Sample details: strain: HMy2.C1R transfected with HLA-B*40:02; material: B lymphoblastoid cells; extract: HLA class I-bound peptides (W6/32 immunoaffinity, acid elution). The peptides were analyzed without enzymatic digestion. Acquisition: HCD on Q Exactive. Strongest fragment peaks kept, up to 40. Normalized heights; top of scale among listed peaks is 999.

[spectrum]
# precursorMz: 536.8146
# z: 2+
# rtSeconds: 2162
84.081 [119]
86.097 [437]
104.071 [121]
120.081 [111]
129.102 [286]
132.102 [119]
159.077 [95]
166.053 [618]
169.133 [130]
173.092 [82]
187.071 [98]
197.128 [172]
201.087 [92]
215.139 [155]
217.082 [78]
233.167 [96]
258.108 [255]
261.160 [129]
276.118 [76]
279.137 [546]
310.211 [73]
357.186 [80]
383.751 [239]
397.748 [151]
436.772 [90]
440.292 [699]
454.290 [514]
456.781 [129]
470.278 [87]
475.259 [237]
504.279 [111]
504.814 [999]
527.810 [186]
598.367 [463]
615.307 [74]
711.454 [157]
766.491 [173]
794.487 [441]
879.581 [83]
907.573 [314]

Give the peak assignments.
166.053 y1
279.137 y2
475.259 y4
436.772 y7²⁺
201.087 b2
357.186 b3
598.367 b5
794.487 b7
397.748 b7²⁺
907.573 b8
454.290 b8²⁺
215.139 y2-CH4SO
173.092 a2
766.491 a7
879.581 a8
504.814 prec-CH4SO²⁺
527.810 prec-H2O²⁺
169.133 internal PV-CO
197.128 internal PV
310.211 internal PVL
84.081 imm K-NH3
86.097 imm L/I

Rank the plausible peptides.
AERIKPVLM[Oxidation]
How sure: 99%
Other possibilities: -

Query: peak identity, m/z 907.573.
m/z 907.573 is assigned as b8, that is, the first 8 residues (AERIKPVL), charge 1+.

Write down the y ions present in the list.
y1, y2, y4 and y7.

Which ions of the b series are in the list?
b2, b3, b5, b7 and b8.

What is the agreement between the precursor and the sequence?
Compared with the calculated m/z (536.8128), the error amounts to +3.3 ppm.